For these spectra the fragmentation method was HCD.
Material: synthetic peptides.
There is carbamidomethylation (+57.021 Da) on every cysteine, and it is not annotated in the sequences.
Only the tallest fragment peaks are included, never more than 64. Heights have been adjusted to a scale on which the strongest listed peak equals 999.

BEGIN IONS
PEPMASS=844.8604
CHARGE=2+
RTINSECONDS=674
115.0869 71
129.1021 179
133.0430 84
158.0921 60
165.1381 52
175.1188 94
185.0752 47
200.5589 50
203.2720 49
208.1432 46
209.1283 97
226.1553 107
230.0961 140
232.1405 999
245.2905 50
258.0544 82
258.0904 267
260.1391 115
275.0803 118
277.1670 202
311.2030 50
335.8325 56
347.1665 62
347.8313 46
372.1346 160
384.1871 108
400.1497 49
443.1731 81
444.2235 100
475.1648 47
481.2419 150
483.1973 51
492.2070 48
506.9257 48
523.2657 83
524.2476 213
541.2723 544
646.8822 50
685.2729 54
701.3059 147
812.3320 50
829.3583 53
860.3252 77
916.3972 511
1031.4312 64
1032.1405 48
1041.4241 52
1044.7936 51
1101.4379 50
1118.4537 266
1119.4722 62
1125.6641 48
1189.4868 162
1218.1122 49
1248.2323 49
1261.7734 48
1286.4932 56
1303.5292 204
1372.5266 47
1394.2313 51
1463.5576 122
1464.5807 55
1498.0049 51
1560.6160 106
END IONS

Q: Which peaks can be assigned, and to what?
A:
175.1188 → y(1)+
232.1405 → y(2)+
347.1665 → y(3)+
444.2235 → y(4)+
541.2723 → y(5)+
701.3059 → y(6)+
829.3583 → y(7)+
916.3972 → y(8)+
1031.4312 → y(9)+
1118.4537 → y(10)+
1189.4868 → y(11)+
1303.5292 → y(12)+
1463.5576 → y(13)+
1560.6160 → y(14)+
226.1553 → b(2)+
158.0921 → y(1)-NH3+
523.2657 → y(5)-H2O+
524.2476 → y(5)-NH3+
812.3320 → y(7)-NH3+
1101.4379 → y(10)-NH3+
1286.4932 → y(12)-NH3+
208.1432 → b(2)-H2O+
209.1283 → b(2)-NH3+
483.1973 → b(4)-NH3+
230.0961 → internal PC-CO
258.0904 → internal PC
275.0803 → internal CN
372.1346 → internal PCN
443.1731 → internal PCNA
133.0430 → imm C(cam)

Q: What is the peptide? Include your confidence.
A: KPCNASDSQCPPDGR
Posterior probability: 0.99

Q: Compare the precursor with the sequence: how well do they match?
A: The mass error is +1.2 ppm, as the calculated m/z is 844.8594.

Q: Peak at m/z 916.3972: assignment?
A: m/z 916.3972 is y(8)+: the last 8 residues (SQCPPDGR), charge 1+.